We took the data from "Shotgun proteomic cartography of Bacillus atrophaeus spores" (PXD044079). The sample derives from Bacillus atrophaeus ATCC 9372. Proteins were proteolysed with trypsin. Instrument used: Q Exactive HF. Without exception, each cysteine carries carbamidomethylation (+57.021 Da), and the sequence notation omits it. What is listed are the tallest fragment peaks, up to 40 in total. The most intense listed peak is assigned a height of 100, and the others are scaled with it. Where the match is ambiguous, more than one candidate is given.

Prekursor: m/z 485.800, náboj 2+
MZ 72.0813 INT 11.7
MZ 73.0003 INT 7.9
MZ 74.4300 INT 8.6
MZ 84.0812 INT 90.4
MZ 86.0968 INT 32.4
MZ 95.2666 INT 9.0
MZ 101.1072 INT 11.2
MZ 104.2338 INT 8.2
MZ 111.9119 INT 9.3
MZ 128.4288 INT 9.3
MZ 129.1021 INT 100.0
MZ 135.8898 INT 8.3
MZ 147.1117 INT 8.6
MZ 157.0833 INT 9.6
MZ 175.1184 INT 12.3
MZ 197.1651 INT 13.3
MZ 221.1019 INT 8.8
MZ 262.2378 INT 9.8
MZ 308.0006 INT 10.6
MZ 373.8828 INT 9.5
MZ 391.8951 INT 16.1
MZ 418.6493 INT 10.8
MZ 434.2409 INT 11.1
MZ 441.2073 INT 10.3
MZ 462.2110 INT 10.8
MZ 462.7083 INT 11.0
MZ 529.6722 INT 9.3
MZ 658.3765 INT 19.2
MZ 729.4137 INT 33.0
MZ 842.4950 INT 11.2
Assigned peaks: 147.1117: y1 +K | 658.3765: y6 | 729.4137: y7 +A | 842.4950: y8 +I | 129.1021: y1-H2O | 101.1072: a1 | 84.0812: immonium K-NH3 | 86.0968: immonium L/I
Assignment: KIAPELTAK
ID confidence: 99%
Not ruled out: none close
Modifications: none
Explained intensity: 58%
Cleavages seen: 4 of 8
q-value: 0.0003
From protein: Lipoprotein (BATR1942_14285, A0ABN3ZES5)
Organism: Bacillus atrophaeus
Observed mass: 969.585 Da
Stretches of unproven order: P4-A8